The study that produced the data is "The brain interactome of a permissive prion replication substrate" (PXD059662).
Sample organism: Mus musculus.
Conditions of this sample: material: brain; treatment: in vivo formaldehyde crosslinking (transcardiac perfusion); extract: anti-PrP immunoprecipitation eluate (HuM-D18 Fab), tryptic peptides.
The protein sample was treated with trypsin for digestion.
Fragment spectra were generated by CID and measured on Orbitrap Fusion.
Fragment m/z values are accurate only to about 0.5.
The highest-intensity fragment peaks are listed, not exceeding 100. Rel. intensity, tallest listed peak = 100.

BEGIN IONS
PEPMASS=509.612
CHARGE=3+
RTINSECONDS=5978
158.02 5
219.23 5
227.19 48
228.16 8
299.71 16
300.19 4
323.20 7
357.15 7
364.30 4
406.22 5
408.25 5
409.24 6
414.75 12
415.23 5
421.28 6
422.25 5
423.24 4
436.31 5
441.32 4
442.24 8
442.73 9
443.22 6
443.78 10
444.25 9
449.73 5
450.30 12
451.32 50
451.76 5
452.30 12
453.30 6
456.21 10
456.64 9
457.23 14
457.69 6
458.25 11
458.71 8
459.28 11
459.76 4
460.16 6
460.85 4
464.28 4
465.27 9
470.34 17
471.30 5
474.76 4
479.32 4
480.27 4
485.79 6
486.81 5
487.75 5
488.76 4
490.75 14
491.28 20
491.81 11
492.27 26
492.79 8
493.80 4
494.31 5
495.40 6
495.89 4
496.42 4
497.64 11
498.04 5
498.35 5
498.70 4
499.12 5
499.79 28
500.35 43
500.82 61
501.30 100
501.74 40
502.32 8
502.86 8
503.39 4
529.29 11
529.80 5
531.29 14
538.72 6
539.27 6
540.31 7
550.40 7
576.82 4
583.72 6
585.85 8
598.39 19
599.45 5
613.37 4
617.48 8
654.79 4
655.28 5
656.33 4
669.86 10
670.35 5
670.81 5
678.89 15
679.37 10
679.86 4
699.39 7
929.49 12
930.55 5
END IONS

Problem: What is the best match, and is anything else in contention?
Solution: GLGEISAATEFK[iTRAQ8plex] - very high, 99%

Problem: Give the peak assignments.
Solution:
* 451.32 = y1 +K[iTRAQ8plex]
* 598.39 = y2 +F
* 299.71 = y2(2+)
* 414.75 = y4(2+) +TE
* 450.30 = y5(2+) +A
* 529.29 = y7(2+) +SA
* 678.89 = y10(2+) +GEI
* 357.15 = b4
* 470.34 = b5 +I
* 699.39 = b8 +SAA
* 929.49 = b10 +TE
* 465.27 = b10(2+)
* 456.21 = b10-H2O(2+)
* 442.24 = a5
* 471.30 = b5 M+1
* 599.45 = y2 M+1
* 930.55 = b10 M+1

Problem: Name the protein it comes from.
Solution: Neural cell adhesion molecule 1 (Ncam1, P13595), residues 584 to 595; it is shared, with other genes numbering 1.